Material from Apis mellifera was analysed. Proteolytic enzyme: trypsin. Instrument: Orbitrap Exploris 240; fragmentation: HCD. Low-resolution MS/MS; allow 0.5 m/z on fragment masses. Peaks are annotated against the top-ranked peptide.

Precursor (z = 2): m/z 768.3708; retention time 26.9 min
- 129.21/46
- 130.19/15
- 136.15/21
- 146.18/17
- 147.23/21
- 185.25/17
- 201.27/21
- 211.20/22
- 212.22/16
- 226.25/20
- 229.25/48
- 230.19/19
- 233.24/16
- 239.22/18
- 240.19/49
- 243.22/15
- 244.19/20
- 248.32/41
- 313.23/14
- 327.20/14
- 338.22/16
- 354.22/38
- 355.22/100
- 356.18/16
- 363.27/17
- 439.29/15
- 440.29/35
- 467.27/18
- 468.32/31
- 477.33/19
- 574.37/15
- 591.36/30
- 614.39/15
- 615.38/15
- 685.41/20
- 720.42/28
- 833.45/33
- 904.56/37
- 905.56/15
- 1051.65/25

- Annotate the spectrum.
  147.23 -> y1 +K, 248.32 -> y2 +T, 363.27 -> y3 +D, 477.33 -> y4 +N, 591.36 -> y5 +N, 720.42 -> y6 +E, 833.45 -> y7 +L, 904.56 -> y8 +A, 1051.65 -> y9 +F, 129.21 -> y1-18, 574.37 -> y5-17, 239.22 -> b2-18, 240.19 -> b2-17, 354.22 -> b3-18, 355.22 -> b3-17, 467.27 -> b4-18, 468.32 -> b4-17, 614.39 -> b5-18, 615.38 -> b5-17, 685.41 -> b6-18, 229.25 -> a2, 356.18 -> b3-17 isotope, 905.56 -> y8 isotope

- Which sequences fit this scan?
  QQDLFALENNDTK [confident, 99%]

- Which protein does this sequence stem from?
  Succinate--CoA ligase [GDP-forming] subunit beta, mitochondrial (LOC725169, A0A7M7L8V2), residues 1480 to 1492.

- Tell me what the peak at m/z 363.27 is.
  m/z 363.27 is y3: the last 3 residues (DTK), charge 1+.

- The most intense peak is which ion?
  Peak m/z 355.22 -> b3-17: the first 3 residues (QQD), charge 1+ after loss of ammonia.